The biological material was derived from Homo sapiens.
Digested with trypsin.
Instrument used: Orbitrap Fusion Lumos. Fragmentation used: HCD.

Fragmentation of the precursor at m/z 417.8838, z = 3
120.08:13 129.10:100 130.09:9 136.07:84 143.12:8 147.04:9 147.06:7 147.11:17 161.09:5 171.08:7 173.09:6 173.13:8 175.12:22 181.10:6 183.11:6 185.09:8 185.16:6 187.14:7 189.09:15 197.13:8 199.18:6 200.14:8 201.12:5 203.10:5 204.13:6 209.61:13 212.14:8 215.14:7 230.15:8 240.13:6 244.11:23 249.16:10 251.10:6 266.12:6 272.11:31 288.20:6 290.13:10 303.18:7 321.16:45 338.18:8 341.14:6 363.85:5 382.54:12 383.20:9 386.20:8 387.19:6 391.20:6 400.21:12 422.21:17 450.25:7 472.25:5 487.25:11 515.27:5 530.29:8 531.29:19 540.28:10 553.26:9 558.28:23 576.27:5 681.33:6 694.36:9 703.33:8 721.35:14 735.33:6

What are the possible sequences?
AKGETAYLPC(+71.04)K 0.90

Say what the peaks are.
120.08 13 b3-H2O²⁺
129.10 100 y1-H2O
130.09 9 y1-NH3
136.07 84 imm Y
143.12 8 n/a
147.04 9 n/a
147.06 7 n/a
147.11 17 y1
161.09 5 n/a
171.08 7 n/a
173.09 6 internal TA
173.13 8 n/a
175.12 22 n/a
181.10 6 n/a
183.11 6 b2-NH3
185.09 8 b4-NH3²⁺
185.16 6 n/a
187.14 7 n/a
189.09 15 n/a
197.13 8 n/a
199.18 6 n/a
200.14 8 b2
201.12 5 n/a
203.10 5 n/a
204.13 6 n/a
209.61 13 y3²⁺
212.14 8 n/a
215.14 7 n/a
230.15 8 n/a
240.13 6 b3-NH3
244.11 23 internal PC(+71.04)-CO
249.16 10 n/a
251.10 6 n/a
266.12 6 n/a
272.11 31 internal PC(+71.04)
288.20 6 n/a
290.13 10 n/a
303.18 7 n/a
321.16 45 y2
338.18 8 n/a
341.14 6 n/a
363.85 5 n/a
382.54 12 n/a
383.20 9 y6²⁺
386.20 8 b4
387.19 6 n/a
391.20 6 n/a
400.21 12 n/a
422.21 17 n/a
450.25 7 n/a
472.25 5 n/a
487.25 11 b5
515.27 5 n/a
530.29 8 n/a
531.29 19 y4
540.28 10 b6-H2O
553.26 9 n/a
558.28 23 b6
576.27 5 n/a
681.33 6 n/a
694.36 9 y5
703.33 8 b7-H2O
721.35 14 b7
735.33 6 n/a